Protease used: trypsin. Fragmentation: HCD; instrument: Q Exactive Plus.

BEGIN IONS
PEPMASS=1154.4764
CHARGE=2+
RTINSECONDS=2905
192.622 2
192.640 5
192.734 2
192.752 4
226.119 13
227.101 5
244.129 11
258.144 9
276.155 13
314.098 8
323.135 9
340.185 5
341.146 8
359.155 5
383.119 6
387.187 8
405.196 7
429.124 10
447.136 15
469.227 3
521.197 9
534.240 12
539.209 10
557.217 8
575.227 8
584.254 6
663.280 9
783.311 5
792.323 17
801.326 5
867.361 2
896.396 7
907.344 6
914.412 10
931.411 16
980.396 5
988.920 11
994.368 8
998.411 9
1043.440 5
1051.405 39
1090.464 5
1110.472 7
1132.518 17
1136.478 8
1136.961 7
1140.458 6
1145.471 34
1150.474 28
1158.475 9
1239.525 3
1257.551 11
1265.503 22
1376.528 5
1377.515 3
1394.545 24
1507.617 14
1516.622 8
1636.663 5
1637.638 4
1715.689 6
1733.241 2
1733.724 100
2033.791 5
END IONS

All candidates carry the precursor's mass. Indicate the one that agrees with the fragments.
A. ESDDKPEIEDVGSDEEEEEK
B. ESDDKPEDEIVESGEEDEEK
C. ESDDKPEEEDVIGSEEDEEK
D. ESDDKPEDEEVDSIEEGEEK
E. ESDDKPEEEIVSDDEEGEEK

Pick A, ESDDKPEIEDVGSDEEEEEK. Ion matches (b and y): 25 for A, 15 for B, 11 for C, 11 for D and 12 for E.

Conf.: 99%
Annotation: 276.16 (y2 +EK) | 405.20 (y3 +E) | 534.24 (y4 +E) | 663.28 (y5 +E) | 792.32 (y6 +E) | 907.34 (y7 +D) | 994.37 (y8 +S) | 1051.41 (y9 +G) | 1150.47 (y10 +V) | 1265.50 (y11 +D) | 1394.55 (y12 +E) | 1507.62 (y13 +I) | 1636.66 (y14 +E) | 1733.72 (y15 +P) | 867.36 (y15(2+)) | 931.41 (y16(2+) +K) | 988.92 (y17(2+) +D) | 447.14 (b4) | 575.23 (b5 +K) | 801.33 (b7 +PE) | 914.41 (b8 +I) | 1043.44 (b9 +E) | 1158.48 (b10 +D) | 1257.55 (b11 +V) | 1516.62 (b14 +GSD) | 258.14 (y2-H2O) | 387.19 (y3-H2O) | 1376.53 (y12-H2O) | 1377.52 (y12-NH3) | 1715.69 (y15-H2O) | 980.40 (y17-NH3(2+)) | 314.10 (b3-H2O) | 429.12 (b4-H2O) | 557.22 (b5-H2O) | 783.31 (b7-H2O) | 896.40 (b8-H2O) | 1140.46 (b10-H2O) | 1239.53 (b11-H2O) | 1145.47 (parent-H2O(2+)) | 227.10 (int. PE) | 244.13 (int. DK) | 340.19 (int. PEI) | 359.16 (int. DDK) | 469.23 (int. PEIE) | 584.25 (int. PEIED)